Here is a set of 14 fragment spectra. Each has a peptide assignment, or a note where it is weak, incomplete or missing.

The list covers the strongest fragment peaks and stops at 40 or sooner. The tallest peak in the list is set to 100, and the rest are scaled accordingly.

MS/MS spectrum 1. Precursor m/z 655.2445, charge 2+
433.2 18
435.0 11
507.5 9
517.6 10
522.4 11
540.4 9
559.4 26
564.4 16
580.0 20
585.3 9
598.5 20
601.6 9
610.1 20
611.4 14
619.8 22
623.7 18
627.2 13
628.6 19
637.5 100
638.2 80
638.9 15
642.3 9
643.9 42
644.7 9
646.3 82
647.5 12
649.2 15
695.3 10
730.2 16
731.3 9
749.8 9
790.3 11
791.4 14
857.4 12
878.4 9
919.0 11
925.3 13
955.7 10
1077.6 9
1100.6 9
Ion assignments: y3 = 433.2; y4 = 580.0; y5 = 695.3; y7 = 925.3; b7 = 730.2; precursor-H2O^2 = 646.3; b7 M+1 = 731.3
Best candidate: (pyro)-QSGEDDDFEER
Probability correct: 0.90
Other candidates: none in contention
Error: +0.2 ppm

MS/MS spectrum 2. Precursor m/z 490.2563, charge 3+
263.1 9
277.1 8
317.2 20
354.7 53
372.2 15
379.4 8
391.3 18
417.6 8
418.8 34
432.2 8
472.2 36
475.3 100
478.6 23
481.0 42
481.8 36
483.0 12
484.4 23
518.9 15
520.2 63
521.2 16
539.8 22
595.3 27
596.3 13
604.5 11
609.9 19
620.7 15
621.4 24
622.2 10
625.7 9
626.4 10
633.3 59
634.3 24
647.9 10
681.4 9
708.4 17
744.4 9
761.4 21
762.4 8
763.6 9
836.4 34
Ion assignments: y3 = 391.3; y4 = 520.2; y5 = 633.3; y5^2 = 317.2; y6 = 761.4; b3 = 432.2; b4 = 595.3; b5 = 708.4; b5^2 = 354.7; b6 = 836.4; b6^2 = 418.8; b7^2 = 475.3; b8^2 = 539.8; b9^2 = 604.5; y6-NH3 = 744.4; b10^2 or y10-H2O^2 = 647.9; precursor-H2O^3 = 484.4; y4 M+1 = 521.2; b4 M+1 = 596.3; y5 M+1 = 634.3; y6 M+1 = 762.4
Best candidate: RFQYLQLEESR
Probability correct: 0.99
Other candidates: none in contention
Error: +0.0 ppm

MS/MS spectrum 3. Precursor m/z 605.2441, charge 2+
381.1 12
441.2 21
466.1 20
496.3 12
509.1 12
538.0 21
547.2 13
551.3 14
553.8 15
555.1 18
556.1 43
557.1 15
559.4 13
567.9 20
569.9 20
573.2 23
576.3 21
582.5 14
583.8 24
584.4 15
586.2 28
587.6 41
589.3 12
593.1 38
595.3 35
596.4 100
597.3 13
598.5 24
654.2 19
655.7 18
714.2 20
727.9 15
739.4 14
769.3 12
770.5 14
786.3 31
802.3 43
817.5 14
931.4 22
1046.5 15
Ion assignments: y3 = 441.2; y4 = 556.1; y6 = 802.3; y7 = 931.4; y7^2 = 466.1; y8 = 1046.5; b4 = 555.1; b5 = 654.2; b6 = 769.3; precursor-H2O^2 = 596.4; y4 M+1 = 557.1
Best candidate: YDEM(ox)VDFM(ox)K
Probability correct: 0.99
Other candidates: none in contention
Error: +0.6 ppm

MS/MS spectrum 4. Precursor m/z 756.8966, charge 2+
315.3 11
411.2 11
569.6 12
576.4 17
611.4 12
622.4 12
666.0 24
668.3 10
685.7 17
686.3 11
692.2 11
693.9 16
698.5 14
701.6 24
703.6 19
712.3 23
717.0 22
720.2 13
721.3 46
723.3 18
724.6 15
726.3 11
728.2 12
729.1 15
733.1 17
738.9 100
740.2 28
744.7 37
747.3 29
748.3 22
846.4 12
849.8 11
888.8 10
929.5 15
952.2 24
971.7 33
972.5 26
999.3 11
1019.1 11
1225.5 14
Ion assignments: y5 = 569.6; y9 = 971.7; b12 = 1225.5; b4-H2O = 411.2; y9 M+1 = 972.5
Best candidate: EGEILGGC(cam)QPIALR
Probability correct: 0.90
Other candidates: none in contention
Error: +1.3 ppm

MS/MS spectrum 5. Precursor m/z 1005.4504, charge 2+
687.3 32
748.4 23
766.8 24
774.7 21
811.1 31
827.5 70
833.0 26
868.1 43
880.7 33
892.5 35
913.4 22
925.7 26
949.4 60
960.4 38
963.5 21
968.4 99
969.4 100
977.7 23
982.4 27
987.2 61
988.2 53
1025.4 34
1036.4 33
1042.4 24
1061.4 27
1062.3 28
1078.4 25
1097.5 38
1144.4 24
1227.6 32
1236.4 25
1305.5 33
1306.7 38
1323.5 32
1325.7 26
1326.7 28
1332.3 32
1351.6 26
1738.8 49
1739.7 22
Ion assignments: y9 = 968.4; y10 = 1097.5; y12 = 1325.7; b7 = 913.4; b8 = 1042.4; b15 = 1738.8; b10-NH3 = 1236.4; y12 M+1 = 1326.7; b15 M+1 = 1739.7
Best candidate: YNLFM(ox)VEEPNSEGPDPR
Probability correct: 0.90
Other candidates: none in contention
Error: +1.3 ppm

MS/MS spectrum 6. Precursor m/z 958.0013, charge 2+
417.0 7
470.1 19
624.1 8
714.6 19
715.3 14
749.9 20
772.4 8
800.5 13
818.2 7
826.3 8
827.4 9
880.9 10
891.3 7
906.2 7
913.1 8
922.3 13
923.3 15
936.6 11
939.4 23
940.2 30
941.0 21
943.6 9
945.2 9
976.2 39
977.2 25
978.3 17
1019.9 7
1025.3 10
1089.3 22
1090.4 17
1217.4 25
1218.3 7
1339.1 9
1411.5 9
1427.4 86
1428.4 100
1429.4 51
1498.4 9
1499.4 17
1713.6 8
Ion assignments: y7 = 818.2; y9 = 976.2; y10 = 1089.3; y11 = 1217.4; y13 = 1427.4; y13^2 = 714.6; y14 = 1498.4; y14^2 = 749.9; y15^2 = 800.5; b4 = 417.0; b8 = 826.3; b9 = 939.4; y17-H2O^2 = 891.3; b5-H2O = 470.1; b9-NH3 = 922.3; y9 M+1 = 977.2; y10 M+1 = 1090.4; y11 M+1 = 1218.3
Best candidate: DSLTAPIQISAQNSWVGK
Probability correct: 0.90
Other candidates: none in contention
Error: +1.8 ppm

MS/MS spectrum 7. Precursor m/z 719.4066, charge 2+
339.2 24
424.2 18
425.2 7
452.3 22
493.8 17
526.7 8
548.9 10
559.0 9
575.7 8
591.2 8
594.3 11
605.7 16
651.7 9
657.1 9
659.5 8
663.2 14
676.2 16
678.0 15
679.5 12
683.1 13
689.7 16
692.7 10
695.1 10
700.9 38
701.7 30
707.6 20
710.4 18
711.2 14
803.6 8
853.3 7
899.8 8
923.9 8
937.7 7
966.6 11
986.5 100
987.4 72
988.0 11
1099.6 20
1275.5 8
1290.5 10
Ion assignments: y10 = 986.5; y10^2 = 493.8; y11 = 1099.6; b3 = 339.2; b4 = 452.3; a4 = 424.2; precursor-H2O^2 = 710.4; y10 M+1 = 987.4
Best candidate: LPQLPGTSIEGVAR
Probability correct: 0.90
Other candidates: none in contention
Error: -0.1 ppm

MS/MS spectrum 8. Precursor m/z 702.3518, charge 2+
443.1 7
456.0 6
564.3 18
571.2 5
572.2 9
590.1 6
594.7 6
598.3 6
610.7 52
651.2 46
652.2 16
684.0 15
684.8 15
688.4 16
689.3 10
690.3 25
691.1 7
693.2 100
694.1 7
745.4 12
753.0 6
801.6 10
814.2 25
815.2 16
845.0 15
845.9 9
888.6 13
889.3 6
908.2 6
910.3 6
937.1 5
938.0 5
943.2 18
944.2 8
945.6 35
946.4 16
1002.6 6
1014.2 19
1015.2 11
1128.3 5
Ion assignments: y5 = 651.2; y6 = 814.2; y7 = 943.2; y8 = 1014.2; y9^2 = 564.3; b5 = 590.1; b6 = 753.0; b4-H2O = 443.1; b5-H2O = 572.2; precursor-H2O^2 = 693.2; y5 M+1 = 652.2; y6 M+1 = 815.2; y7 M+1 = 944.2; y8 M+1 = 1015.2
Best candidate: EFLAEYPHLER
Probability correct: 0.99
Other candidates: none in contention
Error: +0.7 ppm

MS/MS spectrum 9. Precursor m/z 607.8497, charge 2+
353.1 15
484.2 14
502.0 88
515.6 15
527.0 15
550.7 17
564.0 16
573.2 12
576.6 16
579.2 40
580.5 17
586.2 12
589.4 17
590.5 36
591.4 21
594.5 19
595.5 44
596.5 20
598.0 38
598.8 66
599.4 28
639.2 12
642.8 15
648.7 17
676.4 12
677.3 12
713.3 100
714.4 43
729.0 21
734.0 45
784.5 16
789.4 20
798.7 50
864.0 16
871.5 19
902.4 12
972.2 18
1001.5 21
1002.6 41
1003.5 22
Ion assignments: y7 = 713.3; y8 = 784.5; y9 = 871.5; y10 = 1002.6; b5-H2O = 484.2; b5 or y10^2 = 502.0; precursor-H2O^2 = 598.8; y7 M+1 = 714.4; y10 M+1 = 1003.5
Best candidate: VLMSAPLSAGLR
Probability correct: 0.90
Other candidates: none in contention
Error: -0.4 ppm

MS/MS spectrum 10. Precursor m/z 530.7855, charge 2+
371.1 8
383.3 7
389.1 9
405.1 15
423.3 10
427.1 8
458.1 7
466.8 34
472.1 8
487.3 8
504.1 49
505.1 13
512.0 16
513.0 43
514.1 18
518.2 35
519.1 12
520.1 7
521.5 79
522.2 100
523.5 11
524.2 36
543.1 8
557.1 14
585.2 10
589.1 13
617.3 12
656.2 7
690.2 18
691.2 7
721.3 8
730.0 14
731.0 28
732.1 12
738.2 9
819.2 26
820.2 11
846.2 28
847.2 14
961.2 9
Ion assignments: y4 = 405.1; y5 = 518.2; y6 = 589.1; y7 = 690.2; y8 = 819.2; y9^2 = 466.8; b4 = 371.1; b5 = 472.1; b6 = 543.1; b7 = 656.2; precursor-H2O^2 = 521.5; y5 M+1 = 519.1; y7 M+1 = 691.2; y8 M+1 = 820.2
Best candidate: GAIETAINSGK
Probability correct: 0.99
Other candidates: none in contention
Error: +0.4 ppm

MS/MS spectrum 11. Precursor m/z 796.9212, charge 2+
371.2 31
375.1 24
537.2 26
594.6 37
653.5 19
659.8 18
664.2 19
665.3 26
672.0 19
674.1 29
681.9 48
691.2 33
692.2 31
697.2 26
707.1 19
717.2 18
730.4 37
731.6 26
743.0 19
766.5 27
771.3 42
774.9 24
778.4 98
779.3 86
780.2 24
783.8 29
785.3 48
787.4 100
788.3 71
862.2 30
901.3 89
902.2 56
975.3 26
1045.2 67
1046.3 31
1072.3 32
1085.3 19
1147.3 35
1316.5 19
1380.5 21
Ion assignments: y3 = 375.1; y6 = 717.2; y8 = 901.3; y10 = 1045.2; y13 = 1380.5; y13^2 = 691.2; b10 = 975.3; b7-H2O = 674.1; b8-H2O = 771.3; a7 = 664.2; y8 M+1 = 902.2; y10 M+1 = 1046.3
Best candidate: LVSFTGSPSVGWDIK
Probability correct: 0.90
Other candidates: none in contention
Error: +2.0 ppm

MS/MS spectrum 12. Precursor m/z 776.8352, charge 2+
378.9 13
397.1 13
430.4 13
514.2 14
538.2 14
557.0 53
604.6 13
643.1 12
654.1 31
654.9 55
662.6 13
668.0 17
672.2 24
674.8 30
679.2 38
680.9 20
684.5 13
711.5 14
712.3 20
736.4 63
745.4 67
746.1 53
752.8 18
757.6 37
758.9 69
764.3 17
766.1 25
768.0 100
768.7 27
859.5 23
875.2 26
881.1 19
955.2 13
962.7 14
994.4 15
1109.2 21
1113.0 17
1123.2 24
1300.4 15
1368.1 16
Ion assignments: y6 = 679.2; y7 = 766.1; y8 = 881.1; y9 = 994.4; y10 = 1123.2; b6 = 672.2; y12-H2O^2 = 674.8; b6-H2O = 654.1; precursor-H2O^2 = 768.0
Best candidate: ADDQELDSTSTENK
Probability correct: 0.90
Other candidates: none in contention
Error: +1.4 ppm

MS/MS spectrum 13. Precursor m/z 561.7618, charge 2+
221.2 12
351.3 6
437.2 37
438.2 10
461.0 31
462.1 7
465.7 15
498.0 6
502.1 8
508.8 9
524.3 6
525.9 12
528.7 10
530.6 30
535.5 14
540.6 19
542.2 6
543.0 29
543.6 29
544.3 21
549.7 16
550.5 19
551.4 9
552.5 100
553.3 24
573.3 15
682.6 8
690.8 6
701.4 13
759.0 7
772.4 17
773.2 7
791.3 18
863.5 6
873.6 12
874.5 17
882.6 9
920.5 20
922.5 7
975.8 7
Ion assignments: y7 = 791.3; y8 = 920.5; y9-H2O^2 = 502.1; b7-H2O = 772.4; b4 or y8^2 = 461.0; precursor-H2O^2 = 552.5; b7-H2O M+1 = 773.2
Best candidate: TTEEESLGEK
Probability correct: 0.90
Other candidates: none in contention
Error: +0.2 ppm

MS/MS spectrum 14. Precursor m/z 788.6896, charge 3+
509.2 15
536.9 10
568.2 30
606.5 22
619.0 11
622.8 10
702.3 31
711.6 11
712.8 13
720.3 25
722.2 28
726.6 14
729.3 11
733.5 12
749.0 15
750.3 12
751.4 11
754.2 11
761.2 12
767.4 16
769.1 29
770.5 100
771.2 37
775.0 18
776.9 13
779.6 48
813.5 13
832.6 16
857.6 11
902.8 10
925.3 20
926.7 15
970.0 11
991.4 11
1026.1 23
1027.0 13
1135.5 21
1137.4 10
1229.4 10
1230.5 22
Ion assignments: y6 = 769.1; y8 = 925.3; y10 = 1135.5; y11^2 = 619.0; b5 = 568.2; b12 = 1229.4; b14^2 = 720.3; b15^2 = 749.0; y13-H2O^2 = 702.3; b12-H2O^2 = 606.5
Best candidate: DMALHGGNFQGTPIGVSM(ox)DNMR
Probability correct: 0.55
Other candidates: DMALHGGNFQGTPIGVSMDNM(ox)R (confidence 0.35)
The peaks do not settle the modification site.

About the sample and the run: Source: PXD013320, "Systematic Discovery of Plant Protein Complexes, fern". The sample originates from Ceratopteris richardii. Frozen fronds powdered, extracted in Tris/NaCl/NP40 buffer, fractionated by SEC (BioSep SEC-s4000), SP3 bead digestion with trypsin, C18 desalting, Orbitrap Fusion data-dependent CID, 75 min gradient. Digestion protease: trypsin. Measurements were performed with Orbitrap Fusion as the instrument. Fragment tolerance: 0.5 m/z.